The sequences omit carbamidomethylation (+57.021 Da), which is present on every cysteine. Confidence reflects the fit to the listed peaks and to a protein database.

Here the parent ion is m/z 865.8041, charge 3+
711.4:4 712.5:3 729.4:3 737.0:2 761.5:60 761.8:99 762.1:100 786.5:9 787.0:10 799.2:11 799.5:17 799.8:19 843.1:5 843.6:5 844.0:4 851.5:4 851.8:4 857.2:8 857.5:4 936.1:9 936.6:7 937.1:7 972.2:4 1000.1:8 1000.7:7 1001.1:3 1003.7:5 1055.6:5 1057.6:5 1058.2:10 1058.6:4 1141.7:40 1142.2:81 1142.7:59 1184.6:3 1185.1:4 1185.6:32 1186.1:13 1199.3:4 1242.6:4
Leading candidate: SLIPADGAWIPTGYTLAGVFLHPAK [0.90]
Modified residues: none; Formula: C124H187N29O32; Error: +0.3 ppm
Peak assignments: y22 3+ at 761.8, y22 2+ at 1141.7, y23 3+ at 799.5, y15 2+ at 786.5, y17 2+ at 936.1, y19 2+ at 1000.1, y20 2+ at 1057.6, y16 2+ at 843.1

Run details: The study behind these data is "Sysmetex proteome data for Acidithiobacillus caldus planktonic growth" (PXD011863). The specimen is from Acidithiobacillus caldus. Sample conditions: material: planktonic cells. Proteolysis: trypsin. MS used: LTQ Orbitrap Elite. The fragment scans are low resolution (about ±0.5 m/z).